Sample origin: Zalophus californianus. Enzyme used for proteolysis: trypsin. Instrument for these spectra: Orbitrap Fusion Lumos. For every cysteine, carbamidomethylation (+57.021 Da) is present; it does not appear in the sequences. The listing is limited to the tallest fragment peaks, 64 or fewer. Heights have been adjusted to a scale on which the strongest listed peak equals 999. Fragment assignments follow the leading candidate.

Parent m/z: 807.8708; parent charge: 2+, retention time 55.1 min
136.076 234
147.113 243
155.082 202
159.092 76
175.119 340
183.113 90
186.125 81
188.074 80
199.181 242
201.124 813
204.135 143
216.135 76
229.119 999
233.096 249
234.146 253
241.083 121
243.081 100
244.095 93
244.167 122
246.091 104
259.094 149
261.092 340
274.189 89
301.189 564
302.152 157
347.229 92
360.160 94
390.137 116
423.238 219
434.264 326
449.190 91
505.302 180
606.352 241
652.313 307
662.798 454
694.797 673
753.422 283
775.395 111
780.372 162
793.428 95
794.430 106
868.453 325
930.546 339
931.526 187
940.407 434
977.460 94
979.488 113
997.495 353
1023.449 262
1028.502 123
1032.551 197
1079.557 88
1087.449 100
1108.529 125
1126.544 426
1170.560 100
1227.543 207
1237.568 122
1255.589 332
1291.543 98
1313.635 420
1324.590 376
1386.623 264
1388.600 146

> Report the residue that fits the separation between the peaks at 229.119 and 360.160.
Observed difference: 131.041. Matching residue: methionine (M). Residue mass: 131.040.

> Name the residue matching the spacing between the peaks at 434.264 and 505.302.
Spacing 71.038 -> alanine (A), residue mass 71.037.

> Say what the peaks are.
229.119 is b2, 201.124 is a2, 1126.544 is y10, 997.495 is y9, 1255.589 is y11, 434.264 is y4, 868.453 is y8, 753.422 is y7, 1386.623 is y12, 234.146 is y2, 147.113 is y1, 606.352 is y6, 505.302 is y5, 1108.529 is y10-H2O, 1237.568 is y11-H2O, 390.137 is EME internal, 979.488 is y9-H2O, 360.160 is b3, 347.229 is y3, 216.135 is y2-H2O

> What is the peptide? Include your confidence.
VEMEEEDFTASLSK - fairly confident, 90%

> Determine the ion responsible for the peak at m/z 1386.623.
The peak at m/z 1386.623 is y12: the last 12 residues (MEEEDFTASLSK), charge 1+.

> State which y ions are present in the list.
y1, y2, y3, y4, y5, y6, y7, y8, y9, y10, y11 and y12.

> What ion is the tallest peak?
The identity of the m/z 229.119 peak is b2: the first 2 residues (VE), charge 1+.

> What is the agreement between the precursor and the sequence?
The calculated m/z is 807.8638, so the error is +8.7 ppm.